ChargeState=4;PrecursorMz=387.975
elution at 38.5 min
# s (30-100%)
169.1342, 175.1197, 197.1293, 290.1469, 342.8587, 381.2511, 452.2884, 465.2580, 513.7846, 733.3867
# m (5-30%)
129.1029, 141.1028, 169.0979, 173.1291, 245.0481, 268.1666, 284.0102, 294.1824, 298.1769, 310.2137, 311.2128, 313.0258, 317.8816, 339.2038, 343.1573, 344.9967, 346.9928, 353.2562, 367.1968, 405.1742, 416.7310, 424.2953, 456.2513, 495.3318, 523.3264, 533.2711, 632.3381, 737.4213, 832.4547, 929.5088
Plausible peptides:
#1 APVLAAPPVTVKDDR - confident
Calculated monoisotopic mass: 1547.8671 Da | Bond coverage: 13 of 14 | Organism: Homo sapiens | Residues the ladder does not order: A1-P2
Assigned peaks:
y(8)^2	465.26
y(9)^2	513.78
y(6)	733.39
y(2)	290.15
int(PV-CO)	169.13
b(5)	452.29
b(4)	381.25
int(PV)	197.13
y(1)	175.12
y(9)^3	342.86
int(PVL)	310.21
y(4)	533.27
b(6)	523.33
a(5)	424.30
b(3)	268.17
y(8)	929.51
y(5)	632.34
y(3)	405.17
y(7)	832.45
y(6)^2	367.20
b(2)	169.10
int(PVT)	298.18
int(PPV)	294.18
y(7)^2	416.73
a(4)	353.26
y(8)-H2O^2	456.25
a(2)	141.10
a(6)	495.33

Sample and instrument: Origin (species): Homo sapiens. The digestion used trypsin. Fragmented using HCD.